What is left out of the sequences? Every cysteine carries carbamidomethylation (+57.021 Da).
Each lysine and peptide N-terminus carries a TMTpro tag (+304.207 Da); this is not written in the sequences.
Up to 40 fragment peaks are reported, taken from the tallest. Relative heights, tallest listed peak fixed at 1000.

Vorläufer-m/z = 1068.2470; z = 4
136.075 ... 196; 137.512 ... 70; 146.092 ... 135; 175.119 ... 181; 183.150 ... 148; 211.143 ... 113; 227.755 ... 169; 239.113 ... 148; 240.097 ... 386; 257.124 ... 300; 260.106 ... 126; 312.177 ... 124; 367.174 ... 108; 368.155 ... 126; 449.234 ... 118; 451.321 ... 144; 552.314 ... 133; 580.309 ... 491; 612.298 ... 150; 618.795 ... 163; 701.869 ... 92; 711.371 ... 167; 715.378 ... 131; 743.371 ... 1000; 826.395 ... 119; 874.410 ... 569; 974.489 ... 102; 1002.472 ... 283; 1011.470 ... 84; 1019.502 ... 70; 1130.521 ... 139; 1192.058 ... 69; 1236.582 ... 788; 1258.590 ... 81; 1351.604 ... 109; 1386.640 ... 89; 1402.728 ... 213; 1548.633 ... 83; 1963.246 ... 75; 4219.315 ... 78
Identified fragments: 175.119 is y1 +R, 312.177 is y2 +H, 449.234 is y3 +H, 612.298 is y4 +Y, 711.371 is y5 +V, 826.395 is y6 +D, 1011.470 is y8 +NA, 1236.582 is y10 +PQ, 618.795 is y10++, 1351.604 is y11 +D, 580.309 is b3 +GSM, 743.371 is b4 +Y, 874.410 is b5 +M, 1002.472 is b6 +Q, 1130.521 is b7 +Q, 1258.590 is b8 +Q, 1386.640 is b9 +Q, 552.314 is a3, 715.378 is a4, 183.150 is PL-CO internal, 211.143 is PL internal, 257.124 is QQ internal, 260.106 is MQ internal, 136.075 is Y immonium
Shortlist:
  GSMYMQQQQPLLSTQDFNM(ox)AADIDPQNADVYHHR (prob. 0.90)
PTMs: oxidation on M19 | Molecular formula: C176[13C]7H278N50[15N]2O60S3 | Error: -1.2 ppm | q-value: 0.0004 | Source protein: Mitochondrial import receptor subunit TOM70 (TOMM70, O94826) | Residues: 374-407 | Species: Homo sapiens | Observed mass: 4268.959 Da

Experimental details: Sampled organism(s): Homo sapiens. The sample: material: cells. Digestion: trypsin. Tandem mass spectra were obtained by HCD.